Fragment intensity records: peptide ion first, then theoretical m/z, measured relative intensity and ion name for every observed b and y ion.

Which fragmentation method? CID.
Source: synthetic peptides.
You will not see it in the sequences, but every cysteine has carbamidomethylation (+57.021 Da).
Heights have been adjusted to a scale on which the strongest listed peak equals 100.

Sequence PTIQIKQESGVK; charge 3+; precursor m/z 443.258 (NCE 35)
147.113,6(y1) 152.105,1(y3++)
199.108,9(b2) 246.181,2(y2)
260.142,1(y5++) 303.203,2(y3)
312.192,3(b3) 324.172,3(y6++)
341.218,3(b6++) 388.219,6(y7++)
390.235,13(y4) 405.248,5(b7++)
469.769,7(b8++) 508.790,5(y9++)
513.285,2(b9++) 519.277,10(y5)
553.334,16(b5) 565.332,83(y10++)
591.330,5(b11++) 615.856,100(y11++)
647.336,17(y6) 681.429,4(b6)
775.431,3(y7) 809.488,1(b7)
888.515,3(y8) 938.531,1(b8)
1016.573,1(y9) 1025.563,1(b9)
1082.584,1(b10)

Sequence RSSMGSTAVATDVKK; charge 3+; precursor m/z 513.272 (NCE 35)
147.113,1(y1) 166.090,1(b3++)
187.642,1(y3++) 231.610,1(b4++)
244.140,1(b2) 245.155,1(y4++)
260.121,1(b5++) 275.208,3(y2)
295.679,3(y5++) 303.637,1(b6++)
331.172,14(b3) 331.198,14(y6++)
354.161,2(b7++) 374.276,13(y3)
380.732,76(y7++) 389.679,20(b8++)
416.250,12(y8++) 439.213,15(b9++)
462.213,5(b4) 466.774,9(y9++)
474.732,10(b10++) 489.303,13(y4)
519.234,9(b5) 525.256,3(b11++)
538.801,1(y11++) 582.769,4(b12++)
590.351,46(y5) 606.266,10(b6)
632.304,3(b13++) 647.837,2(y13++)
661.388,100(y6) 691.353,3(y14++)
696.351,2(b14++) 707.314,24(b7)
760.456,49(y7) 778.351,65(b8)
831.493,12(y8) 877.420,13(b9)
932.541,1(y9) 948.457,2(b10)
1019.573,1(y10) 1049.504,1(b11)
1076.595,1(y11) 1164.531,1(b12)
1207.635,1(y12) 1263.600,3(b13)

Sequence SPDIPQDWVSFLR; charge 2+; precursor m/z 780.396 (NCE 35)
288.203,1(y2) 300.119,14(b3)
404.229,1(y6++) 413.203,16(b4)
435.271,1(y3) 461.743,1(y7++)
510.256,1(b5) 522.303,5(y4)
574.298,15(y9++) 621.372,3(y5)
630.840,4(y10++) 638.314,1(b6)
736.880,2(y12++) 753.341,4(b7)
807.451,5(y6) 922.478,3(y7)
939.421,1(b8) 1038.489,3(b9)
1050.537,2(y8) 1125.521,1(b10)
1147.589,100(y9) 1260.674,2(y10)
1272.589,1(b11) 1375.700,1(y11)
1385.674,1(b12) 1472.753,1(y12)

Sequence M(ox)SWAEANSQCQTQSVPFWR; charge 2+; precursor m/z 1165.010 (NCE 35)
361.198,1(y2) 421.154,1(b3)
492.191,1(b4) 508.267,1(y3)
605.319,100(y4) 621.234,1(b5)
654.811,1(y10++) 692.271,1(b6)
704.388,7(y5) 718.841,1(y11++)
762.357,1(y12++) 791.420,11(y6)
806.314,2(b7) 854.897,1(y14++)
893.346,1(b8) 919.418,5(y15++)
919.478,5(y7) 954.937,2(y16++)
1020.526,5(y8) 1021.404,6(b9)
1091.492,1(y18++) 1148.585,5(y9)
1181.435,1(b10) 1308.615,6(y10)
1309.494,7(b11) 1410.541,2(b12)
1436.674,2(y11) 1523.706,5(y12)
1538.600,4(b13) 1625.632,3(b14)
1637.749,4(y13) 1708.786,17(y14)
1724.700,18(b15) 1821.753,1(b16)
1837.829,1(y15) 1908.866,2(y16)